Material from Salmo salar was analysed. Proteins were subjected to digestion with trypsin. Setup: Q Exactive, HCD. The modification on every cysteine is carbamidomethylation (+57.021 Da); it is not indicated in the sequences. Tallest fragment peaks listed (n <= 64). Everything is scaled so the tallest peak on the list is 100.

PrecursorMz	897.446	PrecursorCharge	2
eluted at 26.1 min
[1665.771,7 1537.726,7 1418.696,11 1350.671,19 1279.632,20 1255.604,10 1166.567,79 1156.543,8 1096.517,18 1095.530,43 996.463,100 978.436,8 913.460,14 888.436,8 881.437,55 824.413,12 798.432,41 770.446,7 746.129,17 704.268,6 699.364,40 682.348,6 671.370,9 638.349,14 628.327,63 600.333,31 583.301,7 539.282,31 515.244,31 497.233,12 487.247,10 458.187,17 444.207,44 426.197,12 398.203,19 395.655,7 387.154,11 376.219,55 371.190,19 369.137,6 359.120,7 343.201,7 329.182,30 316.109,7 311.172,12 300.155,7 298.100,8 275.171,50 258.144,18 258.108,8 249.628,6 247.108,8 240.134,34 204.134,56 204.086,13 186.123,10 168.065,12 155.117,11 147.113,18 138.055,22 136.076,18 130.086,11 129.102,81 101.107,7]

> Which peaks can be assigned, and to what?
m/z 147.113: y1
m/z 204.134: y2
m/z 275.171: y3
m/z 376.219: y4
m/z 539.282: y5
m/z 638.349: y6
m/z 824.413: y8
m/z 881.437: y9
m/z 996.463: y10
m/z 1095.530: y11
m/z 1166.567: y12
m/z 1350.671: y14
m/z 258.144: b2
m/z 329.182: b3
m/z 444.207: b4
m/z 515.244: b5
m/z 628.327: b6
m/z 699.364: b7
m/z 798.432: b8
m/z 913.460: b9
m/z 1156.543: b12
m/z 1255.604: b13
m/z 129.102: y1-H2O
m/z 130.086: y1-NH3
m/z 186.123: y2-H2O
m/z 240.134: b2-H2O
m/z 311.172: b3-H2O
m/z 426.197: b4-H2O
m/z 497.233: b5-H2O
m/z 101.107: a1
m/z 487.247: a5
m/z 600.333: a6
m/z 671.370: a7
m/z 888.436: precursor-H2O 2+
m/z 258.108: internal ADA
m/z 300.155: internal DAI
m/z 359.120: internal DGGE
m/z 371.190: internal ADAI
m/z 136.076: imm Y

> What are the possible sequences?
KEADAIAVDGGEVYTAGK
Assignment confidence: 0.99

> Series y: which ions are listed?
y1, y2, y3, y4, y5, y6, y8, y9, y10, y11, y12 and y14.